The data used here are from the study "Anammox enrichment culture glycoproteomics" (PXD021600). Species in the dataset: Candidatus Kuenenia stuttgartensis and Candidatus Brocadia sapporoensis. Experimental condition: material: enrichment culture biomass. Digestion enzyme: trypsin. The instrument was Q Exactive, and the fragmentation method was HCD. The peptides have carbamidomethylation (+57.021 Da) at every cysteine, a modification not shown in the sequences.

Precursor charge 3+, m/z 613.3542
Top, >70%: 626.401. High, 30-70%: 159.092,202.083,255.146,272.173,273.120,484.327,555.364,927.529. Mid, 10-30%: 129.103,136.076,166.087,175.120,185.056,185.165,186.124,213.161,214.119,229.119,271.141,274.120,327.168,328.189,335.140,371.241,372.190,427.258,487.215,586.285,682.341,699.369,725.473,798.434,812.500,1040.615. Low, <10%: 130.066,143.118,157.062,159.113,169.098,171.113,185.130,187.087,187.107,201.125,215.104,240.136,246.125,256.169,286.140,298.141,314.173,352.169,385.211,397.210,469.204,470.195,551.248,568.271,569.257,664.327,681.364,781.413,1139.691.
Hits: {"SNAVDVIVIDSVAALVPR": "99%"}
Modifications: none
Molecular formula: C81H140N22O26
Theoretical neutral mass: 1837.0309 Da
Precursor mass error: +5.4 ppm
Matched intensity: 79%
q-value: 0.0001
From protein: Protein RecA (recA, Q1PYI7)
Species: Kuenenia stuttgartiensis
Peak annotations: y1 (175.120), y2 (272.173), y3 (371.241), y3 2+ (186.124), y4 (484.327), y5 (555.364), y6 (626.401), y7 (725.473), y8 (812.500), y9 (927.529), y10 (1040.615), y11 (1139.691), b2 (202.083), b3 (273.120), b4 (372.190), b5 (487.215), b6 (586.285), b7 (699.369), b8 (798.434), y2-NH3 (255.146), b2-NH3 (185.056), b5-H2O (469.204), b6-H2O (568.271), b6-NH3 (569.257), b7-H2O (681.364), b7-NH3 (682.341), b8-NH3 (781.413), internal AV-CO (143.118), internal SV-CO (159.113), internal SV-H2O (169.098), internal AV (171.113), internal AL (185.130), internal VI-CO (185.165), internal SV (187.107), internal ID-CO (201.125), internal VI (213.161), internal VD (215.104), internal ID (229.119), internal AAL (256.169), internal AVD (286.140), internal VDV (314.173), internal DVI (328.189), internal AVDV (385.211), internal VDVI (427.258)